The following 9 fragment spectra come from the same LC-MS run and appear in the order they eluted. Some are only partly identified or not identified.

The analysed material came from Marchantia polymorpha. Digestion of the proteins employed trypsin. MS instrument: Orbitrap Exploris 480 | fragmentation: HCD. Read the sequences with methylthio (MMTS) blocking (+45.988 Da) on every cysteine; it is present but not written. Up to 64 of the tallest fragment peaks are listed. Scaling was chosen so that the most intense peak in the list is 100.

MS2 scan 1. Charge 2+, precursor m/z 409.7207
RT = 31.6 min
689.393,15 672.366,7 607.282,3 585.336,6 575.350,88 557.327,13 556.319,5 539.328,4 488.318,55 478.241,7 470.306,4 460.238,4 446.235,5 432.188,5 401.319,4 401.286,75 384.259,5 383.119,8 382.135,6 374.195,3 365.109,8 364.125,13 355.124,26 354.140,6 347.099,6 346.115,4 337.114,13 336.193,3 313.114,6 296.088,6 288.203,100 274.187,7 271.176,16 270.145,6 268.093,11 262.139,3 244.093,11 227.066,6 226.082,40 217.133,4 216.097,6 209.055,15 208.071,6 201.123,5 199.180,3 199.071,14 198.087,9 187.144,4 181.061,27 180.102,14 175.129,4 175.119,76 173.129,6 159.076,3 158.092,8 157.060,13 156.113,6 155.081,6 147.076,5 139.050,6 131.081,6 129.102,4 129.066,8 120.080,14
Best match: ENSSLIR
Estimated confidence: low
Alternative assignments: ENSSILR [low]
I/L variants: identical fragment masses.
Ions assigned, assuming the first: 175.119 (y1), 288.203 (y2), 401.286 (y3), 488.318 (y4), 575.350 (y5), 689.393 (y6), 244.093 (b2), 158.092 (y1-NH3), 271.176 (y2-NH3), 384.259 (y3-NH3), 470.306 (y4-H2O), 672.366 (y6-NH3), 336.193 (y6-H2O^2+), 226.082 (b2-H2O), 227.066 (b2-NH3), 313.114 (b3-H2O), 216.097 (a2), 173.129 (SL-CO internal), 201.123 (SL internal)

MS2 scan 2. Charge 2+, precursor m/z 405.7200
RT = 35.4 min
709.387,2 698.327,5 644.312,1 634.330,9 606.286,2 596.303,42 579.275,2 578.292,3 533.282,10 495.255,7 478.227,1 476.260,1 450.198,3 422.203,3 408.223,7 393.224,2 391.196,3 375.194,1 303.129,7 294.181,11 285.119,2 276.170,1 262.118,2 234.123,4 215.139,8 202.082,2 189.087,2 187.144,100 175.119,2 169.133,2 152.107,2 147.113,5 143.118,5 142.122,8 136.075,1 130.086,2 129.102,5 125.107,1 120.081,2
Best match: TITSNFK
Estimated confidence: very high
Modifications: none
Formula: C36H59N9O12
Precursor error: -3.5 ppm
Ions assigned: 147.113 (y1), 294.181 (y2), 408.223 (y3), 495.255 (y4), 596.303 (y5), 709.387 (y6), 215.139 (b2), 129.102 (y1-H2O), 130.086 (y1-NH3), 276.170 (y2-H2O), 391.196 (y3-NH3), 478.227 (y4-NH3), 578.292 (y5-H2O), 579.275 (y5-NH3), 187.144 (a2), 189.087 (TS internal), 202.082 (SN internal), 234.123 (NF-CO internal), 262.118 (NF internal), 285.119 (TSN-H2O internal), 303.129 (TSN internal), 450.198 (TSNF internal), 120.081 (imm(F))

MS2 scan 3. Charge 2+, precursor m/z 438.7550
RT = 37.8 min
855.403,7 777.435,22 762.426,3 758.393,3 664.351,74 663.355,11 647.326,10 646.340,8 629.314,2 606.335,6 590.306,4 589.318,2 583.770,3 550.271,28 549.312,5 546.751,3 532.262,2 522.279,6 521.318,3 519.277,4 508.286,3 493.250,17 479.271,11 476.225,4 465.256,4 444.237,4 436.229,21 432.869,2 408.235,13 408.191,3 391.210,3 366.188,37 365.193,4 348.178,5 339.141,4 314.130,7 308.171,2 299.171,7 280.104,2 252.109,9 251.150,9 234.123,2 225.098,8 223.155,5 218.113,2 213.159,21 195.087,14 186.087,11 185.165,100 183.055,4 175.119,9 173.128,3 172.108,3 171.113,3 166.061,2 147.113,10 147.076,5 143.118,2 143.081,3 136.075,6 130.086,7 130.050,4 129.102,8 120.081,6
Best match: unassigned

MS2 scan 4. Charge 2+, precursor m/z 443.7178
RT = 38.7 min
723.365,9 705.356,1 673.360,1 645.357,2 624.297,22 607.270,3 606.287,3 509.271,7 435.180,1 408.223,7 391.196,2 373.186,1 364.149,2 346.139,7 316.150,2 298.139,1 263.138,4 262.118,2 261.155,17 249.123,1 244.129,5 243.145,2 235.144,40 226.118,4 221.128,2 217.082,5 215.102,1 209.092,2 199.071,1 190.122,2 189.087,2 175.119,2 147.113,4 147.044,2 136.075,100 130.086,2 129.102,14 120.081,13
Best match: YVDTFNK
Estimated confidence: very high
Modifications: none
Formula: C41H59N9O13
Precursor error: -2.5 ppm
Source protein: Protein transport protein sec16 (AXG93_2490s1400, A0A176W5R0)
Protein's organism: Marchantia polymorpha
Ions assigned: 147.113 (y1), 261.155 (y2), 408.223 (y3), 509.271 (y4), 624.297 (y5), 723.365 (y6), 263.138 (b2), 129.102 (y1-H2O), 130.086 (y1-NH3), 243.145 (y2-H2O), 244.129 (y2-NH3), 391.196 (y3-NH3), 606.287 (y5-H2O), 607.270 (y5-NH3), 705.356 (y6-H2O), 235.144 (a2), 189.087 (DT-CO internal), 199.071 (DT-H2O internal), 215.102 (VD internal), 217.082 (DT internal), 221.128 (TF-CO internal), 249.123 (TF internal), 262.118 (FN internal), 298.139 (VDT-H2O internal), 316.150 (VDT internal), 346.139 (DTF-H2O internal), 364.149 (DTF internal), 120.081 (imm(F)), 136.075 (imm(Y))

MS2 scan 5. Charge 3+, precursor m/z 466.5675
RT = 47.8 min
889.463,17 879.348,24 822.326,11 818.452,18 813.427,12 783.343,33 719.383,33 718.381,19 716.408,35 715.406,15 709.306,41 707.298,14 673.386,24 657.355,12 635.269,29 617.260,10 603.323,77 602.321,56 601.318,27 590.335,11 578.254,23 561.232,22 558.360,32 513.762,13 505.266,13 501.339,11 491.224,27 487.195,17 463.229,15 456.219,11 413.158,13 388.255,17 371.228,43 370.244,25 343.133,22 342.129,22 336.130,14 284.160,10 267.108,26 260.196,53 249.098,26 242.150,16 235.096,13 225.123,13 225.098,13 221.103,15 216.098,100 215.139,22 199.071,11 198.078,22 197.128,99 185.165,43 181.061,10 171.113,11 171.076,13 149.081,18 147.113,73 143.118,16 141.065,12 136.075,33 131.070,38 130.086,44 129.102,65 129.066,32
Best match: ELEHSEDGLQLK
Estimated confidence: very high
Modifications: none
Formula: C59H96N16O23
Precursor error: -2.0 ppm
Ions assigned: 147.113 (y1), 260.196 (y2), 388.255 (y3), 501.339 (y4), 558.360 (y5), 673.386 (y6), 889.463 (y8), 513.762 (y9^2+), 129.102 (y1-H2O), 130.086 (y1-NH3), 370.244 (y3-H2O), 371.228 (y3-NH3), 225.123 (b2-H2O), 491.224 (b4-H2O), 578.254 (b5-H2O), 707.298 (b6-H2O), 822.326 (b7-H2O), 879.348 (b8-H2O), 215.139 (a2)

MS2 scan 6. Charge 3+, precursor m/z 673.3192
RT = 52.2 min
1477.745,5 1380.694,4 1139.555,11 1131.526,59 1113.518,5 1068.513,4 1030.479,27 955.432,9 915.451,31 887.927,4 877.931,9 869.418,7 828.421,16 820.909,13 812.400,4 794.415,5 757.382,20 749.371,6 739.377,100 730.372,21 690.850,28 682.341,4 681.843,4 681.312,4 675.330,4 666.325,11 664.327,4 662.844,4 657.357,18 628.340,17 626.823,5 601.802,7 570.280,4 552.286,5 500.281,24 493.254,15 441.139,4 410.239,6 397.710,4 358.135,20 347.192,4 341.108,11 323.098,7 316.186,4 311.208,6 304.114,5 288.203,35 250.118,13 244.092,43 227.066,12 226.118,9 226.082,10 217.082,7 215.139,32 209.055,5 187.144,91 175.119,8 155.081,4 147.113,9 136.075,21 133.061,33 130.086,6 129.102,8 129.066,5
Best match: no peptide assigned
Some peaks fit a peptide that may have been co-isolated: TLTDSAEQPDLR/2 at m/z 673.33, with 175.119 (y1), 215.139 (b2), 288.203 (y2), 316.186 (b3), 500.281 (y4), 628.340 (y5), 757.382 (y6), 828.421 (y7), 915.451 (y8), 1030.479 (y9), 1131.526 (y10)

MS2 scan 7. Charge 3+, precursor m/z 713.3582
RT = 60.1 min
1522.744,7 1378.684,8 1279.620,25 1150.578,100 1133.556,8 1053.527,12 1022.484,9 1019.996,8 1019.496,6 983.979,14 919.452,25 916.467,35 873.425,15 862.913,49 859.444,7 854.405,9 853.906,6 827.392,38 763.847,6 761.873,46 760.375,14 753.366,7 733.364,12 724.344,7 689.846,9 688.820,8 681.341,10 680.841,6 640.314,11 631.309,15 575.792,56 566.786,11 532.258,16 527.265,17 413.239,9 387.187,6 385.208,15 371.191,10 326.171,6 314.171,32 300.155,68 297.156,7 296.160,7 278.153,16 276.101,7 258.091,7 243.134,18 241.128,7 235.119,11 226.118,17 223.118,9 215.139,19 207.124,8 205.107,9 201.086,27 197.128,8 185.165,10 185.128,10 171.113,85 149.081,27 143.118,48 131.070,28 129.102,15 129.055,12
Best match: unidentified

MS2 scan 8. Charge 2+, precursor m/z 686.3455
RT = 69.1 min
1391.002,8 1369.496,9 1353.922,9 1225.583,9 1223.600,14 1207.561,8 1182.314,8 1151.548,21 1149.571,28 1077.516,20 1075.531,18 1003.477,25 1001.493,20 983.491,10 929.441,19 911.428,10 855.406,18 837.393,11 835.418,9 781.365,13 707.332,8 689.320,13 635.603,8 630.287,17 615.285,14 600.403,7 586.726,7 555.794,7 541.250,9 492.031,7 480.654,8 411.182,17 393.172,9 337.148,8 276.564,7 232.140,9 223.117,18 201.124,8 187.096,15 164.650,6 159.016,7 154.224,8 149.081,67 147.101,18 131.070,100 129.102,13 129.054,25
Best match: no reliable match

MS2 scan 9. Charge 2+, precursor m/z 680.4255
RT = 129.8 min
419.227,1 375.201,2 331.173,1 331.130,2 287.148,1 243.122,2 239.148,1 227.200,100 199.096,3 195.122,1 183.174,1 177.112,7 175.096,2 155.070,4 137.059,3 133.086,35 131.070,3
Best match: not identified